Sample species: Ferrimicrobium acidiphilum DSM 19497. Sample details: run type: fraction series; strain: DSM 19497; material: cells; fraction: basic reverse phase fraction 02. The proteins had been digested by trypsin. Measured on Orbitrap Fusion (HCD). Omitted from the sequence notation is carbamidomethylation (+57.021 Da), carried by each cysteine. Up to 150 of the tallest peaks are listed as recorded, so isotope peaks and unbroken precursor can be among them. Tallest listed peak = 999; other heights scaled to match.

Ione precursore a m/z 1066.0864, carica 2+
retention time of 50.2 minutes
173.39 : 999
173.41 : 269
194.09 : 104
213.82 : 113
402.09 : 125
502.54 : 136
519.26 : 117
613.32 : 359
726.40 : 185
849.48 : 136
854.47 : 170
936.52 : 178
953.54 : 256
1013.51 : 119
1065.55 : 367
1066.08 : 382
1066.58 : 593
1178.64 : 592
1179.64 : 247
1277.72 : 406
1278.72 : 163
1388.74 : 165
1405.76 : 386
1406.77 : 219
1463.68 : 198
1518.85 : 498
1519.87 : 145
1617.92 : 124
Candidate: PVSTEVIQVLESNAGIIYAK
Probability correct: 90%
Runners-up: none
Modified residues: none; Molecular formula: C96H159N23O31; Precursor error: +0.5 ppm; Share of listed intensity explained: 67%; Neutral mass: 2130.158 Da; Order not fixed by the main ion series: P1-E5, L10-E11, N13-K20
Ions assigned:
- y8, 849.48
- y9, 936.52
- y11, 1178.64
- y12, 1277.72
- y13, 1405.76
- y14, 1518.85
- y15, 1617.92
- b6, 613.32
- b7, 726.40
- b8, 854.47
- b9, 953.54
- y13-NH3, 1388.74
- parent^2, 1066.08
- parent^2 13C, 1066.58
- y11 13C, 1179.64
- y12 13C, 1278.72
- y13 13C, 1406.77
- y14 13C, 1519.87